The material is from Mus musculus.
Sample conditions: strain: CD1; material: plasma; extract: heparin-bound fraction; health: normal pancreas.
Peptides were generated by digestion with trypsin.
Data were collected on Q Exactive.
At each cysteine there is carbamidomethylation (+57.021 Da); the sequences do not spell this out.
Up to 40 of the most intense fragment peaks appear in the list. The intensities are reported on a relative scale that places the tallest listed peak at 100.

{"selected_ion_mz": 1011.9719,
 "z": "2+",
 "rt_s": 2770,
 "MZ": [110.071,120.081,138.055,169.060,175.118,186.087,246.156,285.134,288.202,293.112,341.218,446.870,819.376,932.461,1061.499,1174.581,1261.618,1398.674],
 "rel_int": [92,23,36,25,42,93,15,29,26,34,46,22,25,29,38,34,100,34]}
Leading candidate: GQYEFHSLEIQNCELR
P(correct): 0.99
Could also be: none
Mods: only the fixed ones
Theoretical neutral mass: 2021.9265 Da
Intensity explained: 84%
Backbone bonds with an ion: 9 of 15
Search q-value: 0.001
Protein: Lipopolysaccharide-binding protein (Lbp, Q61805)
Species: Mus musculus
Neutral mass: 2021.929 Da
Stretches of unproven order: G1-Q2, Y3-F5, Q11-E14
Ions assigned:
110.071	imm H
120.081	imm F
169.060	b(2)-NH3
175.118	y(1)
186.087	b(2)
285.134	int. FH
288.202	y(2)
293.112	int. YE
819.376	y(6)
932.461	y(7)
1061.499	y(8)
1174.581	y(9)
1261.618	y(10)
1398.674	y(11)